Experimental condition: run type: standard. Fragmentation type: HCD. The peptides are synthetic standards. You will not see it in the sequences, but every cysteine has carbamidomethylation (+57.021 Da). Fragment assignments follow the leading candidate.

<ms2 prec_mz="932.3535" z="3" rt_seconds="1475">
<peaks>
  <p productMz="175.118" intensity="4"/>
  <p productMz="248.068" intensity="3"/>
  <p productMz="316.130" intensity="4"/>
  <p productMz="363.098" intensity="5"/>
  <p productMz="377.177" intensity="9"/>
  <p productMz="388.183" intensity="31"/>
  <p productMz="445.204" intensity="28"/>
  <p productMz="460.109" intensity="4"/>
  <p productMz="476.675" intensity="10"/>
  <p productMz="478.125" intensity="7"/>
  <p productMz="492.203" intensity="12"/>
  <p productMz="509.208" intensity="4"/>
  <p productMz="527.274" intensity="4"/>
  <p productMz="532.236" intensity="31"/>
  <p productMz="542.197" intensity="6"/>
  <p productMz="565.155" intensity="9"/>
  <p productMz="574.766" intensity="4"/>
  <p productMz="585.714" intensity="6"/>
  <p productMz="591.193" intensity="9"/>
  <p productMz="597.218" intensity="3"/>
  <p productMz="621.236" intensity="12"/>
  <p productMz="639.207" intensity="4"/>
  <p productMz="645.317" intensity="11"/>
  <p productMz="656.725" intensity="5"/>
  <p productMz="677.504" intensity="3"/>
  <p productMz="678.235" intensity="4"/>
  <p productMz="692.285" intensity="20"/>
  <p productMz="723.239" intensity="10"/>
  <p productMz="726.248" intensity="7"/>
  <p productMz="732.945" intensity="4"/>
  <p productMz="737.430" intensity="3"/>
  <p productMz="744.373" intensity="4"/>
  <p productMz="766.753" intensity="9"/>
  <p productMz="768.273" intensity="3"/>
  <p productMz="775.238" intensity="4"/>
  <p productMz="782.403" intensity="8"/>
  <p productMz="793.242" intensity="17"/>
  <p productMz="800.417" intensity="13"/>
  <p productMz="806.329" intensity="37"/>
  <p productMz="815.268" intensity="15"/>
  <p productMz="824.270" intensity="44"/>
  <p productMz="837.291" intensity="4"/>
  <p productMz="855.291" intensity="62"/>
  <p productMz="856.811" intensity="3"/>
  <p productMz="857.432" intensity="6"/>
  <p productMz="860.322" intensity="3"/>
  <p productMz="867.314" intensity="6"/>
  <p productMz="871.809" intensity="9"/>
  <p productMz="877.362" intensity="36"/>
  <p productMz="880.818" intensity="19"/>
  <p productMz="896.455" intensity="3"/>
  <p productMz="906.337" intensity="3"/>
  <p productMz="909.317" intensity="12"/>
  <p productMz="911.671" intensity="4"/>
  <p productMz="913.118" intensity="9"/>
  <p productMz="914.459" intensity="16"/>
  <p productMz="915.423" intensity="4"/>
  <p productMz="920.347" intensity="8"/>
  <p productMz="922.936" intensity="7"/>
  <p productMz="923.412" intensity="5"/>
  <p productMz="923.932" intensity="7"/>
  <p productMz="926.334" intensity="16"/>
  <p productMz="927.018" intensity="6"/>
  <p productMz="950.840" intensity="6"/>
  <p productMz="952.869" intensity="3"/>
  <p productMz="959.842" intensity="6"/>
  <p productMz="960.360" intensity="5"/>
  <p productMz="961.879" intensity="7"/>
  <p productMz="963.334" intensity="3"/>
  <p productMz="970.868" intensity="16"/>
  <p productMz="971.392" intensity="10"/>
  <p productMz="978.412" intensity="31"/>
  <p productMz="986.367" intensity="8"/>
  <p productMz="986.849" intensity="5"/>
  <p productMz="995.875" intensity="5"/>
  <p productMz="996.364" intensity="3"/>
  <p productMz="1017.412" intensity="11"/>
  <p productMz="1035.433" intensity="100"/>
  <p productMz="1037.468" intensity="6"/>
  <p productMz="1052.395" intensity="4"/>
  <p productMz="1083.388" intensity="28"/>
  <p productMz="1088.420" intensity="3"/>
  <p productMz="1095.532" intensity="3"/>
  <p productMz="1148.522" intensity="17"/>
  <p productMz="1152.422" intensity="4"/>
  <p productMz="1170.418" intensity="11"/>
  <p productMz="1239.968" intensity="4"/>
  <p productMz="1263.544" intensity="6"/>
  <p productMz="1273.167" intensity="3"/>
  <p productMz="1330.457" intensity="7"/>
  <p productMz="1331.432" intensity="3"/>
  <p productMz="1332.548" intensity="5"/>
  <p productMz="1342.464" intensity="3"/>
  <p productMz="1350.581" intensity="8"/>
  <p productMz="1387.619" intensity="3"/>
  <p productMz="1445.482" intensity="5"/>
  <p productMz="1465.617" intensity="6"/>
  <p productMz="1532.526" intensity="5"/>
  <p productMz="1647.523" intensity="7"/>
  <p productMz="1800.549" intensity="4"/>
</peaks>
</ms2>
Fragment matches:
175.118 y1
377.177 y3
492.203 y4
621.236 y5
692.285 y6
806.329 y7
877.362 y8
978.412 y9
1035.433 y10
1148.522 y11
574.766 y11(2+)
1263.544 y12
1350.581 y13
1465.617 y14
970.868 y18(2+)
597.218 b5
726.248 b6
855.291 b7
476.675 b8(2+)
1083.388 b9
542.197 b9(2+)
1170.418 b10
585.714 b10(2+)
1330.457 b11
1445.482 b12
723.239 b12(2+)
1532.526 b13
766.753 b13(2+)
1647.523 b14
824.270 b14(2+)
880.818 b15(2+)
909.317 b16(2+)
959.842 b17(2+)
1052.395 b19(2+)
1152.422 b21(2+)
860.322 y8-NH3
1017.412 y10-H2O
509.208 y10-H2O(2+)
1332.548 y13-H2O
961.879 y18-H2O(2+)
1239.968 y22-NH3(2+)
837.291 b7-H2O
656.725 b11-H2O(2+)
815.268 b14-H2O(2+)
871.809 b15-H2O(2+)
950.840 b17-H2O(2+)
986.367 b18-H2O(2+)
926.334 p-H2O(3+)
248.068 int SC
316.130 int PMS
363.098 int SCD
478.125 int CDSD
591.193 int PMSCD
Best candidate: SPDHCEEPMSCDSDLGTANAEDSDR
Confidence: 0.98
Modified residues: only the fixed ones
Chemical formula: C106H163N33O50S3
Calculated mass: 2794.0389 Da
Cleavages seen: 19 of 24
Precursor neutral mass: 2794.039 Da
Order not fixed by the main ion series: S1-C5, S23-D24